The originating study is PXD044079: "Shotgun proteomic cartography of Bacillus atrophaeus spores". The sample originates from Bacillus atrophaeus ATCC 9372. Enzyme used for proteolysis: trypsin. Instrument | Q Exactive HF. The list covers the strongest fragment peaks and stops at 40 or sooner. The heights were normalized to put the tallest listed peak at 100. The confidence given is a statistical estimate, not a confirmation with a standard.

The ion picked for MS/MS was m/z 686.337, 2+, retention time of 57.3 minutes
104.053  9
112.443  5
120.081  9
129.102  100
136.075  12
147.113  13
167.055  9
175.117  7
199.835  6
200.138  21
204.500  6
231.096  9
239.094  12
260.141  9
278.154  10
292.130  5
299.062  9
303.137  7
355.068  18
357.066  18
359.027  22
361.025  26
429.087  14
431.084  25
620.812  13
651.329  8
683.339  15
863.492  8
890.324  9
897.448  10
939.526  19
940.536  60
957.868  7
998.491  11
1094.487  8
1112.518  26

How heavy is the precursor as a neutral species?
Taking the proton mass 1.00728 off the m/z and then multiplying by 2 gives 1370.659 Da.

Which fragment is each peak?
y1 +K 147.113
y2 +M 278.154
y5 +YIE 683.339
y7 +VD 897.448
y8 +T 998.491
y9 +N 1112.518
y10²⁺ +K 620.812
b2 +MK 260.141
y1-H2O 129.102
Imm-M 104.053
Imm-Y 136.075

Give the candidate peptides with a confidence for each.
MKNTVDYIEMK
Confidence: 99%

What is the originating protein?
Serine-protein kinase RsbW (rsbW, A0ABN3ZH76), residues 1 to 11.

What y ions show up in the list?
y1, y2, y5, y7, y8, y9 and y10.